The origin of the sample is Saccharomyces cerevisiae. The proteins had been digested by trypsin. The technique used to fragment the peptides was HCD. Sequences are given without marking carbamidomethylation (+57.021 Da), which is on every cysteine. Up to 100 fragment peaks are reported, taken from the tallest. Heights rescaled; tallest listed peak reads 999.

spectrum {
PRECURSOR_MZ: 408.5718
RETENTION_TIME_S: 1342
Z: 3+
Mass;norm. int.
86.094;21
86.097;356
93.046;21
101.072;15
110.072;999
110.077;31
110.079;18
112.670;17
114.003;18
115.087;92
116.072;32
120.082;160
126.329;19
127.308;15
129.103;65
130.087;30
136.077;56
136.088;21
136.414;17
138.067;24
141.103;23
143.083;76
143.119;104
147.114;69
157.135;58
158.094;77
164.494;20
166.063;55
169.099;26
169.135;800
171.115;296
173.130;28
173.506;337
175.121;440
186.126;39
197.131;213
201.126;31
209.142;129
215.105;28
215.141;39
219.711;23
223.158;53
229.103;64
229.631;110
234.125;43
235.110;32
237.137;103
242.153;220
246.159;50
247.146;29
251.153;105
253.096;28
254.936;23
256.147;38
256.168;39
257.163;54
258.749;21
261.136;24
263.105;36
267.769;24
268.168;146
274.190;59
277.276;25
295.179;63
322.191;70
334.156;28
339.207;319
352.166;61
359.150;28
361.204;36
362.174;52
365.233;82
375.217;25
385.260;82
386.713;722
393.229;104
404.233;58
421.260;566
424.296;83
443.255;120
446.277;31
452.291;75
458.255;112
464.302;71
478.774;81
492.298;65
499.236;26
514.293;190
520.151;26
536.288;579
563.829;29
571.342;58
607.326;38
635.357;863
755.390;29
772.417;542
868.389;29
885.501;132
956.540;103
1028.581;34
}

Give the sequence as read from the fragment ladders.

Precursor neutral mass is 1222.694 Da (m/z 408.5718, charge state 3+).

The y-ion series, read from the C-terminus, with a start of 19.018 (water plus a proton):
y1 175.121: +156.103 = R
y2 274.190: +99.069 = V
y3 421.260: +147.070 = F
y4 536.288: +115.028 = D
y5 635.357: +99.069 = V
y6 772.417: +137.060 = H
y7 885.501: +113.084 = L/I
y8 956.540: +71.039 = A
From the final y ion to the whole peptide (MH+): 267.16 = a gap, not read here

Starting from a proton (1.007), the b series reads from the N-terminus:
b2 197.131: +196.124 = a gap that could be P + V
b3 268.168: +71.037 = A
b4 339.207: +71.039 = A
b5 452.291: +113.084 = L/I

Together the steps give [gap 196.124]AALHVDFVR, with each open stretch written as its mass. I and L are not distinguished.

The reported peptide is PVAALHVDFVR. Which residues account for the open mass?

196.124: PV, 196.121 by calculation
Whole peptide: calculated 1222.682 Da, measured 1222.694.

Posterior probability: 99%
Assignments: 86.097 is imm L/I | 110.072 is imm H | 115.087 is internal AA-CO | 120.082 is imm F | 143.083 is internal AA | 143.119 is internal VA-CO | 158.094 is y(1)-NH3 | 169.135 is a(2) | 171.115 is internal VA | 175.121 is y(1) | 197.131 is b(2) | 209.142 is internal HV-CO | 215.105 is internal VD | 223.158 is internal LH-CO | 235.110 is internal DF-CO | 237.137 is internal HV | 242.153 is internal VAA | 247.146 is internal FV | 251.153 is internal LH | 256.168 is internal AAL | 257.163 is y(2)-NH3 | 263.105 is internal DF | 268.168 is b(3) | 274.190 is y(2) | 295.179 is b(6)^2 | 322.191 is internal ALH | 339.207 is b(4) | 352.166 is internal HVD | 362.174 is internal VDF | 386.713 is y(6)^2 | 393.229 is internal AALH | 404.233 is y(3)-NH3 | 421.260 is y(3) | 424.296 is a(5) | 443.255 is y(7)^2 | 452.291 is b(5) | 478.774 is y(8)^2 | 499.236 is internal HVDF | 514.293 is y(9)^2 | 536.288 is y(4) | 563.829 is y(10)^2 | 571.342 is b(6)-H2O | 635.357 is y(5) | 755.390 is y(6)-NH3 | 772.417 is y(6) | 885.501 is y(7) | 956.540 is y(8)